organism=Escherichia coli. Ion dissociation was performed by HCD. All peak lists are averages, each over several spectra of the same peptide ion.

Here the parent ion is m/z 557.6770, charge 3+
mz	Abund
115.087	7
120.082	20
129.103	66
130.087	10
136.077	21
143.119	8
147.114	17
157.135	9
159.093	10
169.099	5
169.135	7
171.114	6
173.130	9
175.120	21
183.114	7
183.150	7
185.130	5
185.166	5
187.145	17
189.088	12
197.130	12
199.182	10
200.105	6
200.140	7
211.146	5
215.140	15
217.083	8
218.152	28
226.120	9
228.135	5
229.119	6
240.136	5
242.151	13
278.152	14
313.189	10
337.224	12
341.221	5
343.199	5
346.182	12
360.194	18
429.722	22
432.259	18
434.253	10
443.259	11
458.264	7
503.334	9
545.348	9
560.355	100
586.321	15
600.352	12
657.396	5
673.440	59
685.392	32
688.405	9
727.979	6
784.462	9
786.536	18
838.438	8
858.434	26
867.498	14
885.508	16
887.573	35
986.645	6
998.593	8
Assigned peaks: y1 +K 147.11 | y4 +SLR 503.33 | y5 +G 560.36 | y6 +L 673.44 | y6++ 337.22 | y8 +TL 887.57 | y9 +V 986.65 | y13++ 727.98 | b2 +SE 217.08 | b4 +KL 458.26 | b5 +Q 586.32 | b6 +V 685.39 | b6++ 343.20 | b7 +V 784.46 | b8 +T 885.51 | b8++ 443.26 | b9 +L 998.59 | y1-H2O 129.10 | y1-NH3 130.09 | y3-NH3++ 200.14 | b8-H2O 867.50 | b8-H2O++ 434.25 | a2 189.09 | a6 657.40 | internal-LG-CO 143.12 | internal-LG 171.11 | internal-TL-CO 187.15 | internal-TL-H2O 197.13 | internal-TL 215.14 | internal-QV 228.14 | internal-LQ 242.15 | internal-LQV 341.22
Top candidate: SEKLQVVTLLGSLRK 99%
Mods: none
Chemical formula: C74H135N21O22
Theoretical neutral mass: 1670.0091 Da
Intensity explained: 60%
Cleavages seen: 10 of 14
Taxon: Escherichia coli